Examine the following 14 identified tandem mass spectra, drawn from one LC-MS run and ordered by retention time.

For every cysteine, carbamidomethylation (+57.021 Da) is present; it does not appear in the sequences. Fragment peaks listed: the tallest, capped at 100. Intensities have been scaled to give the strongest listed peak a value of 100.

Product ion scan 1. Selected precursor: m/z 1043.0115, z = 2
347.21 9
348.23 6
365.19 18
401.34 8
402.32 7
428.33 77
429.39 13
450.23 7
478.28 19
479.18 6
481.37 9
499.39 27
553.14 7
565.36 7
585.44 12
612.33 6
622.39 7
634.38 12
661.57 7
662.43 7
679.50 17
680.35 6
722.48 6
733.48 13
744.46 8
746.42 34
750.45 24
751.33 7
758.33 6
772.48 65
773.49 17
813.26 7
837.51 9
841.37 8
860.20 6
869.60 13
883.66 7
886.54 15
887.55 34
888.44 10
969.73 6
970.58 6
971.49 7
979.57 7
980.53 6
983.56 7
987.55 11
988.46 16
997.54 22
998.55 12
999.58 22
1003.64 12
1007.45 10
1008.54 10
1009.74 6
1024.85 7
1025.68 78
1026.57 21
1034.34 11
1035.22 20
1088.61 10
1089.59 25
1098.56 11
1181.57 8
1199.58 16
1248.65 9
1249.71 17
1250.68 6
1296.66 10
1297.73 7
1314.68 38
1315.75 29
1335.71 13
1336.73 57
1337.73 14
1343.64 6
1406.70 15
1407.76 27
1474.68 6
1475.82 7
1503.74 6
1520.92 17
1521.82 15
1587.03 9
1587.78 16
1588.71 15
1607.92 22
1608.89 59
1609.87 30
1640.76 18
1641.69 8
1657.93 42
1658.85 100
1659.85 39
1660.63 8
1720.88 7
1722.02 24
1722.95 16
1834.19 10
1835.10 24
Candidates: {"HNIISNASCTTNCLAPLAK": "99%"}
Calculated mass: 2084.0143 Da
Error: -2.8 ppm
Intensity explained: 40%
Protein: Glyceraldehyde-3-phosphate dehydrogenase (H641_06730, U1EWK7)
Residues: 145-163
Neutral mass: 2084.008 Da
What each peak is:
y4 428.33
y5 499.39
y6 612.33
y7 772.48
y8 886.54
y9 987.55
y10 1088.61
y11 1248.65
y12 1335.71
y13 1406.70
y14 1520.92
y15 1607.92
y16 1720.88
b3 365.19
b4 478.28
b5 565.36
b6 679.50
b7 750.45
b8 837.51
b9 997.54
b10 1098.56
b11 1199.58
b15 1657.93
y5-H2O 481.37
y9-NH3 970.58
y14-NH3 1503.74
b3-H2O 347.21
b7-NH3 733.48
b9-H2O 979.57
b11-H2O 1181.57
b12-NH3 1296.66
b15-NH3 1640.76
a4 450.23
a7 722.48
p-H2O 2+ 1034.34
y4 isotope 429.39
b4 isotope 479.18
b6 isotope 680.35
b7 isotope 751.33
y7 isotope 773.49
b9 isotope 998.55
b12-NH3 isotope 1297.73
y14 isotope 1521.82
b15-NH3 isotope 1641.69

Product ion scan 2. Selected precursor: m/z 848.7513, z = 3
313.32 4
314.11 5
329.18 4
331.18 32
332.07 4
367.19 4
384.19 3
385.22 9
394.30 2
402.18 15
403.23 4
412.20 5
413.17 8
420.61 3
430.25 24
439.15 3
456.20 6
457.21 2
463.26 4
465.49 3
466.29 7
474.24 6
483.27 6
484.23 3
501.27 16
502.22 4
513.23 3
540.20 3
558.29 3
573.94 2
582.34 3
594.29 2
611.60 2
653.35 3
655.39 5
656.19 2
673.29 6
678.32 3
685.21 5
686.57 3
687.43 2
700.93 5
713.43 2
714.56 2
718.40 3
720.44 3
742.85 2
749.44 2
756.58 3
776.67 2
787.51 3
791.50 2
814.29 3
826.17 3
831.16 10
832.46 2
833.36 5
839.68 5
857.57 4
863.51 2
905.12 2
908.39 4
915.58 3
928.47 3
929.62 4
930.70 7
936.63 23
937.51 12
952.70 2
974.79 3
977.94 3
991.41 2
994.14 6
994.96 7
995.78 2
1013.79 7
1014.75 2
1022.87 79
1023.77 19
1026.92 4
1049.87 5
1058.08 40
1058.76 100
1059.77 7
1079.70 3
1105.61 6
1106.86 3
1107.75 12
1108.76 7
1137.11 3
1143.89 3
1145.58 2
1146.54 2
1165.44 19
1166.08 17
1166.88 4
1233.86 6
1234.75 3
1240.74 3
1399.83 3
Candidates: {"TNDVAGDGTTTATVLAQAM(ox)VHEGLR": "99%"}
Calculated mass: 2543.2286 Da
Error: +1.4 ppm
Intensity explained: 43%
Neutral mass: 2543.232 Da
What each peak is:
y4 474.24
y8 928.47
y11 1240.74
y14 2+ 756.58
y18 2+ 936.63
y19 2+ 994.14
y20 2+ 1022.87
y21 2+ 1058.08
y22 2+ 1107.75
y23 2+ 1165.44
b3 331.18
b4 430.25
b5 501.27
b6 558.29
b7 673.29
b3-NH3 314.11
b4-H2O 412.20
b4-NH3 413.17
b5-H2O 483.27
a4 402.18
b5 isotope 502.22

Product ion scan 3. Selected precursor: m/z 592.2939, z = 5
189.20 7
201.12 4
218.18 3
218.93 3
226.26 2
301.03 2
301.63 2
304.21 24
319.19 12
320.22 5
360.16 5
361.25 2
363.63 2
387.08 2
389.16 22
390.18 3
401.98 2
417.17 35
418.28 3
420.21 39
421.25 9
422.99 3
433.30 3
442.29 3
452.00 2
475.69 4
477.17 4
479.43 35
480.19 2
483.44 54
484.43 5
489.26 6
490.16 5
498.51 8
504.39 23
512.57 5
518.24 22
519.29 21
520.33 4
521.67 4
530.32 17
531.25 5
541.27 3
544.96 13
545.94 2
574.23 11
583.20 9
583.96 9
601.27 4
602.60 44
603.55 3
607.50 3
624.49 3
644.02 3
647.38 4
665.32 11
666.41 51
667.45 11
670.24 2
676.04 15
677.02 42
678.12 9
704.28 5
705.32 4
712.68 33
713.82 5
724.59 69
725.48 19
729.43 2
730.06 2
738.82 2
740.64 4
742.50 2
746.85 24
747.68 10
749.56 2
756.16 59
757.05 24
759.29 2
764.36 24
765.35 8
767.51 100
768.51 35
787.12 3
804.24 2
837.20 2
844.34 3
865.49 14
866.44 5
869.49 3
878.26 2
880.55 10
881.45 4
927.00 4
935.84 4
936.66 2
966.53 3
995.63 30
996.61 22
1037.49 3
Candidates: {"VLHEKYPELNEASPFDMIDKAPEER": "99%"}
Calculated mass: 2956.4277 Da
Error: +1.8 ppm
Intensity explained: 38%
Protein: Elongation factor Tu (tuf, A0A9X5LVN5)
Residues: 35-59
Neutral mass: 2956.433 Da
What each peak is:
y2 304.21
y3 433.30
y4 530.32
y5 601.27
y6 729.43
y7 844.34
y9 2+ 544.96
y10 2+ 602.60
y11 2+ 676.04
y12 2+ 724.59
y12 3+ 483.44
b5 607.50
b11 2+ 677.02
b12 2+ 712.68
b13 2+ 756.16
b13 3+ 504.39
b13-H2O 2+ 746.85
b4 or y8 2+ 479.43
y4 isotope 531.25

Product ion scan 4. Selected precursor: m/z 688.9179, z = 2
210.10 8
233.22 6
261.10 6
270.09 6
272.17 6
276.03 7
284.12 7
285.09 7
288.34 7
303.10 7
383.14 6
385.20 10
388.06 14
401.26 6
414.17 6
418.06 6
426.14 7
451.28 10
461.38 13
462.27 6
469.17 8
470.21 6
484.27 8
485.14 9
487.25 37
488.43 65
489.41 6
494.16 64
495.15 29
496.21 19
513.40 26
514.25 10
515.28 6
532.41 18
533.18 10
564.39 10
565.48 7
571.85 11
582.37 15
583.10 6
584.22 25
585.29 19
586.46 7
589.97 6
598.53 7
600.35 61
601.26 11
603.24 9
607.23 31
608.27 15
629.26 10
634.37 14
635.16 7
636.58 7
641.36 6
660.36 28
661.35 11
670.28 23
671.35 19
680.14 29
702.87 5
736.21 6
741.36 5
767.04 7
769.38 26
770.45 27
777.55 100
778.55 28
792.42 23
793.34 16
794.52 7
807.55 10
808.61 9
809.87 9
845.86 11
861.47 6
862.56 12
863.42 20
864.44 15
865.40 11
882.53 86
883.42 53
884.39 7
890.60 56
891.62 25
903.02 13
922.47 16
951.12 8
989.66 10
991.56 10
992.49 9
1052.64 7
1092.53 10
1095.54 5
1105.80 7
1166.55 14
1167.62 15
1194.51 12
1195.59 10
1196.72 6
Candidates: {"STQAVLPPVLVPR": "98%"}
Calculated mass: 1375.8187 Da
Error: +1.8 ppm
Intensity explained: 26%
Neutral mass: 1375.821 Da
What each peak is:
y2 272.17
y4 484.27
y7 777.55
y8 890.60
y9 989.66
b4 388.06
b5 487.25
b6 600.35
b11 1105.80
b5-H2O 469.17
b6-H2O 582.37
p-H2O 2+ 680.14
b6 isotope 601.26
y7 isotope 778.55
y8 isotope 891.62

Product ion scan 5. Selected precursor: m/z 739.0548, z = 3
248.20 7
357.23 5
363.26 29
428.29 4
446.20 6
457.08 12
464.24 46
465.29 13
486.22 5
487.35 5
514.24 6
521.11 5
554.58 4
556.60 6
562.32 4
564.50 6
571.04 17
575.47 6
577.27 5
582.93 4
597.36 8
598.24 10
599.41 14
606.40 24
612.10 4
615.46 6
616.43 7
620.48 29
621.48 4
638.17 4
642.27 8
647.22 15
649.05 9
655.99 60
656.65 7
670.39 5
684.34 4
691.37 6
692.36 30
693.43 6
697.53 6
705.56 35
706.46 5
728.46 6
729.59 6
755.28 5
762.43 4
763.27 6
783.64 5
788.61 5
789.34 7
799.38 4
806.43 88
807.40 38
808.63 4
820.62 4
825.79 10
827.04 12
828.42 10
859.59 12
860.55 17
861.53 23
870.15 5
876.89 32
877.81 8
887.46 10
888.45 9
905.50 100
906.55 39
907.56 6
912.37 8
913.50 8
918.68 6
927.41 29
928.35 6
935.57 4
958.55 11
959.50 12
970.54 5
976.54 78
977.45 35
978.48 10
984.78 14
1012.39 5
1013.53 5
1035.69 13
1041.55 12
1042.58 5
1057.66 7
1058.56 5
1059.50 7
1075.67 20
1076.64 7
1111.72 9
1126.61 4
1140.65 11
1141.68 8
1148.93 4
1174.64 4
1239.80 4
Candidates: {"ALKDQGADLEVVAVNDLTDTK": "99%"}
Calculated mass: 2214.1380 Da
Error: +2.1 ppm
Intensity explained: 65%
Protein: Glyceraldehyde-3-phosphate dehydrogenase (H641_06730, U1EWK7)
Residues: 20-40
Neutral mass: 2214.143 Da
What each peak is:
y2 248.20
y3 363.26
y4 464.24
y5 577.27
y6 692.36
y7 806.43
y8 905.50
y9 976.54
y10 1075.67
y11 1174.64
b4 428.29
b7 684.34
b8 799.38
b9 2+ 457.08
b10 1041.55
b11 1140.65
b11 2+ 571.04
b12 1239.80
b12 2+ 620.48
b13 2+ 655.99
b14 2+ 705.56
b15 2+ 762.43
b17 2+ 876.89
b18 2+ 927.41
b19 2+ 984.78
y8-H2O 887.46
y9-H2O 958.55
y9-NH3 959.50
y4 isotope 465.29
y6 isotope 693.43
y7 isotope 807.40
y8 isotope 906.55
y9 isotope 977.45
b10 isotope 1042.58
y10 isotope 1076.64
b11 isotope 1141.68

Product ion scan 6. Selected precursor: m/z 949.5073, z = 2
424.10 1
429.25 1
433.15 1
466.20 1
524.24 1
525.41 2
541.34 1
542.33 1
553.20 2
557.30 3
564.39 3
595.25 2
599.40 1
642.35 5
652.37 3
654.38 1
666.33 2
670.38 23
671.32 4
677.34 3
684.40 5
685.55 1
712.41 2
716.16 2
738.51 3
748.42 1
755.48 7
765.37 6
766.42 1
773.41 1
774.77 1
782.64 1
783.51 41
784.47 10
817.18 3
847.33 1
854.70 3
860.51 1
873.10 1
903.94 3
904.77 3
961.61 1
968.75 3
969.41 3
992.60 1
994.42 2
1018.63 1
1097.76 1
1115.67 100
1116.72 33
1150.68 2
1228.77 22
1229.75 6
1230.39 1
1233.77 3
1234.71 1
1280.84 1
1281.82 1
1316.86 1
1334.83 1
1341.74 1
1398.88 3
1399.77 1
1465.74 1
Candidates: {"AAVEEGIIPGGGVALMQASK": "99%"}
Calculated mass: 1896.9979 Da
Error: +1.1 ppm
Intensity explained: 78%
Protein: Chaperonin GroEL (groEL, U1F8I4)
Residues: 403-422
Neutral mass: 1897.000 Da
What each peak is:
y5 564.39
y6 677.34
y12 1115.67
y13 1228.77
y15 1398.88
b6 557.30
b7 670.38
b8 783.51
b7-H2O 652.37
b8-H2O 765.37
a7 642.35
a8 755.48
b7 isotope 671.32
b8-H2O isotope 766.42
b8 isotope 784.47
y12 isotope 1116.72
y13 isotope 1229.75
y15 isotope 1399.77

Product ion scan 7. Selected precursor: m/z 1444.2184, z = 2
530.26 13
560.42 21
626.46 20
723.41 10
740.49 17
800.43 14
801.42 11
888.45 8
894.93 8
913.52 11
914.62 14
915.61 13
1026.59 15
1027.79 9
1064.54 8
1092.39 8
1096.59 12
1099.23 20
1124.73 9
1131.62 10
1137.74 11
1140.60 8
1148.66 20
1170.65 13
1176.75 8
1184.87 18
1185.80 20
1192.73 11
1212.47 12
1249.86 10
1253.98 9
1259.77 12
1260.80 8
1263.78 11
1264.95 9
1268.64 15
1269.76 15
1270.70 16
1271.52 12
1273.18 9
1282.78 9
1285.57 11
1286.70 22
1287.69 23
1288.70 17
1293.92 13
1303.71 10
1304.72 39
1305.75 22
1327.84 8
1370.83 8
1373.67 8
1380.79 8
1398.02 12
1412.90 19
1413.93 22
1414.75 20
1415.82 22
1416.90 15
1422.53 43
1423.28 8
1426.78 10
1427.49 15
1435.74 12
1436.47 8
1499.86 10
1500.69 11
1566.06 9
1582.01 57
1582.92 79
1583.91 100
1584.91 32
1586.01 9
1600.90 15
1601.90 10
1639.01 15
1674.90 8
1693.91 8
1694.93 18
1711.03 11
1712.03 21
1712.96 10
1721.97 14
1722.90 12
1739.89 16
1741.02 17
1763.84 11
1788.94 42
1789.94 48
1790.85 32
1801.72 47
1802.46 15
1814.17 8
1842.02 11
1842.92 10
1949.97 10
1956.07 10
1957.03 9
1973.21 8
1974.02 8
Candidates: {"RNILENPTWYTSYTPYQAEISQGR": "90%"}
Calculated mass: 2886.3937 Da
Error: +9.9 ppm
Intensity explained: 22%
Neutral mass: 2886.422 Da
What each peak is:
y5 560.42
y8 888.45
y10 1148.66
y12 1412.90
y13 1499.86
y14 1600.90
y15 1763.84
y16 1949.97
b5 626.46
b6 740.49
b9 1124.73
b10 1287.69
b13 1639.01
b14 1739.89
b6-NH3 723.41
b10-NH3 1270.70
b11-H2O 1370.83
b14-H2O 1721.97
a9 1096.59
a10 1259.77
y10-NH3 or y19 2+ 1131.62
b10-NH3 isotope 1271.52
b10 isotope 1288.70
y13 isotope 1500.69
y14 isotope 1601.90
b14 isotope 1741.02

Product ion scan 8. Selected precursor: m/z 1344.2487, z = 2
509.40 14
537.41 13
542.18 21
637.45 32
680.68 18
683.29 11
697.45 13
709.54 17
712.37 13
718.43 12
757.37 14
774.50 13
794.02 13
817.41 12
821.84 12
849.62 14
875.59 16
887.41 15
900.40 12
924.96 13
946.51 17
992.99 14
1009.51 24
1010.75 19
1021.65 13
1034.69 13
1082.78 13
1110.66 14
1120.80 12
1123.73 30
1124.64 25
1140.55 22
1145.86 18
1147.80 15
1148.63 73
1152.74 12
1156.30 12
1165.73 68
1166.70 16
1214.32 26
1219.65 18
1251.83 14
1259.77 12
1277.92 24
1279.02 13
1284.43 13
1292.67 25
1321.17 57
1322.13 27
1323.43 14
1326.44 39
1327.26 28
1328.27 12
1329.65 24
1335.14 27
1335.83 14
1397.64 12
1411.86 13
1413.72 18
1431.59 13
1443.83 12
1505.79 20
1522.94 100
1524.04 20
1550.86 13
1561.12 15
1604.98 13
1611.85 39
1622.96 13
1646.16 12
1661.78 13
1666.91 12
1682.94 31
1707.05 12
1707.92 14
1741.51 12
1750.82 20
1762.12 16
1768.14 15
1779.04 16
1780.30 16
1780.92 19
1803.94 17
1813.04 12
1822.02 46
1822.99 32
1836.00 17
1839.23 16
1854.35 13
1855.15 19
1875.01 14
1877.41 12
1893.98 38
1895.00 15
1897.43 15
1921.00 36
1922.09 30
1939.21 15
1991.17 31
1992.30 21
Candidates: {"LQAKPVIVATQMLESMIHAPRPTR": "90%"}
Calculated mass: 2686.4775 Da
Error: +2.0 ppm
Intensity explained: 26%
Neutral mass: 2686.483 Da
What each peak is:
y6 697.45
y10 1165.73
y14 1666.91
y15 1768.14
b6 637.45
b8 849.62
b10 1021.65
b14 1522.94
b18 1991.17
y7-NH3 817.41
y10-NH3 1148.63
y16-NH3 1822.02
b17-H2O 1836.00
y10 isotope 1166.70
b14 isotope 1524.04
y16-NH3 isotope 1822.99
b18 isotope 1992.30

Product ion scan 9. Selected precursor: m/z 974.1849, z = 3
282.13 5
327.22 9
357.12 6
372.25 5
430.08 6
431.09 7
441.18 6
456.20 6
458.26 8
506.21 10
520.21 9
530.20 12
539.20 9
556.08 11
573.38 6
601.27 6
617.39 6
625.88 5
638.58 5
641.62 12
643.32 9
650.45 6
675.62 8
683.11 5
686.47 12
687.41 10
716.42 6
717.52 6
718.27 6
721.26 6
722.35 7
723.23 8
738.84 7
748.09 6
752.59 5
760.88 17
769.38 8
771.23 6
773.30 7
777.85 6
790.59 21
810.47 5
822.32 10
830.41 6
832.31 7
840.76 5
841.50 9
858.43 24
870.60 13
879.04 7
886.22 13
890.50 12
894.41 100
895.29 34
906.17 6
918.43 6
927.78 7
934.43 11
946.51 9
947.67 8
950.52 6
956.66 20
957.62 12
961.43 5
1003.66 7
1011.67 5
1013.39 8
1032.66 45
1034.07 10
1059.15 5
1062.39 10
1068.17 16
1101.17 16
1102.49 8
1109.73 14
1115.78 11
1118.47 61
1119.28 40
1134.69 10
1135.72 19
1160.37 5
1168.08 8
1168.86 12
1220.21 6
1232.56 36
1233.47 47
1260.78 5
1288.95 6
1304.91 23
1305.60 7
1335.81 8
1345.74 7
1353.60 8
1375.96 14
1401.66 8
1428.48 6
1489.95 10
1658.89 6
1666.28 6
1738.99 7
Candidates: {"LSSGIEVTAYIPGIGHNLQEHSMVLVR": "90%"}
Calculated mass: 2919.5277 Da
Error: +1.8 ppm
Intensity explained: 27%
Protein: Small ribosomal subunit protein uS12 (rpsL, A0A9X5LUR3)
Residues: 57-83
Neutral mass: 2919.533 Da
What each peak is:
y5 617.39
y7 841.50
y13 2+ 760.88
y16 2+ 894.41
y17 2+ 950.52
y20 2+ 1118.47
y22 2+ 1232.56
b5 458.26
b7 686.47
b9 858.43
b11 1134.69
b14 1401.66
b4-H2O 327.22
b8-H2O 769.38

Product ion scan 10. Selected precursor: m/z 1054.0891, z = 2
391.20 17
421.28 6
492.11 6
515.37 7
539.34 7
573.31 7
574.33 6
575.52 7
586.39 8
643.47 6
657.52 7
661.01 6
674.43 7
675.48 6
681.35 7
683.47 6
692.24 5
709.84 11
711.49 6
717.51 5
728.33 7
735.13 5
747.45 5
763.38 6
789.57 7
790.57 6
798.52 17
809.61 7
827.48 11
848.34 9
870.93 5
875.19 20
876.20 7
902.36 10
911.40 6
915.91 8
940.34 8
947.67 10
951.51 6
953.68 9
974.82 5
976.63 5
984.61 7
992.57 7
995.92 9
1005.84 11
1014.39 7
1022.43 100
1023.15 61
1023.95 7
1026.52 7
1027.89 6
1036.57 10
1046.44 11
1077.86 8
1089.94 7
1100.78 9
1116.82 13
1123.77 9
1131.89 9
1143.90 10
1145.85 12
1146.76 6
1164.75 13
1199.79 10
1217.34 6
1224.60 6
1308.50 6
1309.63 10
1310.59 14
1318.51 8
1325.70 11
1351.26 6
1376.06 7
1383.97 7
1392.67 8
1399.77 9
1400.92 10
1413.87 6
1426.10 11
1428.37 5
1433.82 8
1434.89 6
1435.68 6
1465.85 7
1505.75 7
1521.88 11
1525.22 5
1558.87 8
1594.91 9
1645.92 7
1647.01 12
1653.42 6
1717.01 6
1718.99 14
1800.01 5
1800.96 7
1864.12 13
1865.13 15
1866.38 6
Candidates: {"LVM(ox)LLGGFDSIRDVIAFPK": "90%"}
Calculated mass: 2106.1547 Da
Error: +4.2 ppm
Intensity explained: 15%
Protein: Aspartate--tRNA(Asp/Asn) ligase (aspS, U1FEL5)
Residues: 541-559
Neutral mass: 2106.164 Da
What each peak is:
y3 391.20
y5 575.52
y6 674.43
y7 789.57
y10 1145.85
y14 1521.88
b5 586.39
b6 643.47
b13 1433.82
b15 1645.92
b16 1717.01
b17 1864.12
y6-NH3 657.52
y10 isotope 1146.76
b13 isotope 1434.89
b17 isotope 1865.13

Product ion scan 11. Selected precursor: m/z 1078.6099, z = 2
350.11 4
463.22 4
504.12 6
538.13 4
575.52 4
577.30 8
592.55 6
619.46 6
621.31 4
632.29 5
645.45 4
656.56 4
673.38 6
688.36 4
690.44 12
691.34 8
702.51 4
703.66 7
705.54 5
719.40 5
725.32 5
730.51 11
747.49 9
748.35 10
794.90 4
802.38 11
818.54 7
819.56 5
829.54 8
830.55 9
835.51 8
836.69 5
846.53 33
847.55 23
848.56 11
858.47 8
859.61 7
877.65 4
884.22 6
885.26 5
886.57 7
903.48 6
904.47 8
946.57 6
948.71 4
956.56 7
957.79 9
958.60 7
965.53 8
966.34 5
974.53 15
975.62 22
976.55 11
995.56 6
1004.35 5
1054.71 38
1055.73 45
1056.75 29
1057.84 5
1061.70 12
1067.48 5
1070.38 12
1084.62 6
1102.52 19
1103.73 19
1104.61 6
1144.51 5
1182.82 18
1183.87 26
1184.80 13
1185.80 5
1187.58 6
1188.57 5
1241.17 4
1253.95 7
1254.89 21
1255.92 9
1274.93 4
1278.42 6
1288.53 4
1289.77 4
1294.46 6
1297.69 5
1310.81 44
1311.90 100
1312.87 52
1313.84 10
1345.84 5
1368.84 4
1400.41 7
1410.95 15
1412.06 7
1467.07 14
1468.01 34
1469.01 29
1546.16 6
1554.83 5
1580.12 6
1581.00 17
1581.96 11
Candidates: {"VQYWLGVGAQPTEAVIALLK": "99%"}
Calculated mass: 2155.2041 Da
Error: +0.5 ppm
Intensity explained: 28%
Protein: Small ribosomal subunit protein bS16 (rpsP, U1F7Q9)
Residues: 56-75
Neutral mass: 2155.205 Da
What each peak is:
y6 656.56
y9 957.79
y10 1054.71
y11 1182.82
y12 1253.95
y13 1310.81
y14 2+ 705.54
y15 1467.07
y16 1580.12
b4 577.30
b5 690.44
b6 747.49
b7 846.53
b8 903.48
b9 974.53
b10 1102.52
b5-NH3 673.38
b6-NH3 730.51
b7-NH3 829.54
b8-NH3 886.57
b9-H2O 956.56
b10-H2O 1084.62
a6 719.40
a7 818.54
a9 946.57
y9 isotope 958.60

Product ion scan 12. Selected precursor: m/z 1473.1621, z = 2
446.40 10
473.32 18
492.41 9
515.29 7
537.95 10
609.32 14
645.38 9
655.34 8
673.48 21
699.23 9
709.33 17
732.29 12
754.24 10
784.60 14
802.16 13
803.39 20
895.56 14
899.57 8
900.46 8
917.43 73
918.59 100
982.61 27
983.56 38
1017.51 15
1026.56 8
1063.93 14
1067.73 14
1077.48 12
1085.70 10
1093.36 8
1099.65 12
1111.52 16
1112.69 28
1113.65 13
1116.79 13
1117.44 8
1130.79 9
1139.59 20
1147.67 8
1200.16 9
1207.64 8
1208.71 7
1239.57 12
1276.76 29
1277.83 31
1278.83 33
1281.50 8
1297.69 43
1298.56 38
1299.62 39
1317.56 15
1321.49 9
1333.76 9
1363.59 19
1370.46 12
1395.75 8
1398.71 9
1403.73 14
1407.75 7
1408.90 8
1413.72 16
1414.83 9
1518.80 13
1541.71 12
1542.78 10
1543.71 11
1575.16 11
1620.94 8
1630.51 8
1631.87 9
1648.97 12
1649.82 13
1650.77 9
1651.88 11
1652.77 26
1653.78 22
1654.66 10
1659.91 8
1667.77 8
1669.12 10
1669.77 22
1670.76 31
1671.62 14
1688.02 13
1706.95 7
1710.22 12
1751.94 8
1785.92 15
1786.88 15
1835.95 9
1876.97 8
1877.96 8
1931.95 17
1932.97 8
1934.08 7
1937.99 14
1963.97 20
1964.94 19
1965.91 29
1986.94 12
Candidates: {"YPLVSIEDPFDQEDWESWTAFNEK": "99%"}
Calculated mass: 2944.3079 Da
Error: +0.6 ppm
Intensity explained: 35%
Protein: Enolase (eno, U1F899)
Residues: 277-300
Neutral mass: 2944.310 Da
What each peak is:
y6 709.33
y7 895.56
y8 982.61
y9 1111.52
y10 1297.69
y12 1541.71
y13 1669.77
y15 1931.95
b4 473.32
b6 673.48
b8 917.43
b11 1276.76
b14 1648.97
b16 1963.97
y13-NH3 1652.77
y21-H2O 2+ 1277.83
b7-H2O 784.60
b8-H2O 899.57
b14-NH3 1631.87
a14 1620.94
y10 isotope 1298.56
y12 isotope 1542.78
b14 isotope 1649.82
y13-NH3 isotope 1653.78
y15 isotope 1932.97
b16 isotope 1964.94

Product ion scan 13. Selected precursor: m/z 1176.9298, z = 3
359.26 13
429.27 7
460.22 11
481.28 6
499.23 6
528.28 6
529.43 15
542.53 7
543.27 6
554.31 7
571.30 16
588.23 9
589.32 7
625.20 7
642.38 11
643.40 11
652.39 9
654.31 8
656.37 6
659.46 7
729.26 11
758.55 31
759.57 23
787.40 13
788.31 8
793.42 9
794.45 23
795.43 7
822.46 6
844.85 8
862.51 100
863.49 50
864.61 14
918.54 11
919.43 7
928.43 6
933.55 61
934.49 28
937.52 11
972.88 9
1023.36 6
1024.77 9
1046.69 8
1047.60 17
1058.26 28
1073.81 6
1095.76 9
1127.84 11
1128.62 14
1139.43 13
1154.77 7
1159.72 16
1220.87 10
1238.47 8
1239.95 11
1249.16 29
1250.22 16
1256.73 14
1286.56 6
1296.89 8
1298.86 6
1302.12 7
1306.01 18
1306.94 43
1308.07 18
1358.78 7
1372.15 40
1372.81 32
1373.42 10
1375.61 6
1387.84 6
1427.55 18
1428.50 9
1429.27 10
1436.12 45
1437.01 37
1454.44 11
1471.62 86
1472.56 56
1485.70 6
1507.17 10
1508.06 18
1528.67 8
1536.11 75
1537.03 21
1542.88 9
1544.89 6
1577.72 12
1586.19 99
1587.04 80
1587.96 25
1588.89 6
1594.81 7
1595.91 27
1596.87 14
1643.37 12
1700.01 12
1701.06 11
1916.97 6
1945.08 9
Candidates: {"NMITGAAQMDGAILVVAATDGPMPQTHEHVLLAR": "90%"}
Calculated mass: 3527.7687 Da
Error: -0.3 ppm
Intensity explained: 27%
Protein: Elongation factor Tu (tuf, U1G9Y4)
Residues: 93-126
Neutral mass: 3527.768 Da
What each peak is:
y5 571.30
y13 1528.67
y17 3+ 625.20
y24 2+ 1249.16
y25 2+ 1306.01
y26 2+ 1372.15
y27 2+ 1436.12
y28 2+ 1471.62
y29 2+ 1507.17
b4 460.22
b6 588.23
b7 659.46
b8 787.40
b9 918.54
b14 1387.84
y5-NH3 554.31
b5-H2O 499.23
b7-NH3 642.38
b24-H2O 2+ 1154.77
y3 or b3 359.26
y14 2+ or b16 2+ 793.42
y18 2+ or b20 2+ 972.88
y31 2+ or b31 2+ 1586.19
b8 isotope 788.31
b9 isotope 919.43

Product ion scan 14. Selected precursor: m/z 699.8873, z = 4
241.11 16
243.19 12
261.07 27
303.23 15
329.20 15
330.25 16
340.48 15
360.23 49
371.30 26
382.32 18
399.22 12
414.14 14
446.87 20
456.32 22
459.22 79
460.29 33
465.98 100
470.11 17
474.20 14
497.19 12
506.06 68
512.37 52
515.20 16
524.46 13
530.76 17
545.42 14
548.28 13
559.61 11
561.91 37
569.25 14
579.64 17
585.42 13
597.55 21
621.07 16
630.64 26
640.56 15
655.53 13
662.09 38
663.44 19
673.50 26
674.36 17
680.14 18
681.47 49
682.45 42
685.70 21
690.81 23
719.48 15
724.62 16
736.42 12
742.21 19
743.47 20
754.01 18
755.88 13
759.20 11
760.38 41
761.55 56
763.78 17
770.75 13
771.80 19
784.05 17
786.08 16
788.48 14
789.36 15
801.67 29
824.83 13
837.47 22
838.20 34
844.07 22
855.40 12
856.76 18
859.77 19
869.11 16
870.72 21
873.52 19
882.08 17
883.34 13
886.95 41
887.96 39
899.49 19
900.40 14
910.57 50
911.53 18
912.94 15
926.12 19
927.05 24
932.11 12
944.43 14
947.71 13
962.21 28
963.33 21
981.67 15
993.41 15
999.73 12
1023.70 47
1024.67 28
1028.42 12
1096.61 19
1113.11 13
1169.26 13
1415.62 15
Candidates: {"VIAAHGTLFIVAEDVEGEALSTLVVNK with an M+1 precursor": "90%"}
Calculated mass: 2794.5117 Da
Intensity explained: 34%
Neutral mass: 2795.520 Da (M+1 peak)
What each peak is:
y2 261.07
y3 360.23
y4 459.22
y6 673.50
y7 760.38
y8 873.52
y9 944.43
y13 2+ 680.14
y16 2+ 837.47
y17 2+ 886.95
b8 2+ 382.32
b9 910.57
b10 1023.70
b10 2+ 512.37
b11 2+ 561.91
b12 2+ 597.55
b13 2+ 662.09
b14 2+ 719.48
b19 2+ 962.21
b23 2+ 1169.26
y2-H2O 243.19
y7-NH3 743.47
y4 isotope 460.29
b9 isotope 911.53
b10 isotope 1024.67

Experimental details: The biological material was derived from Cutibacterium granulosum DSM 20700. Peptides were produced with trypsin as the protease. The measurements used Orbitrap Fusion Lumos as the mass spectrometer and CID for fragmentation. Fragment masses are of low resolution, good to about 0.5 m/z.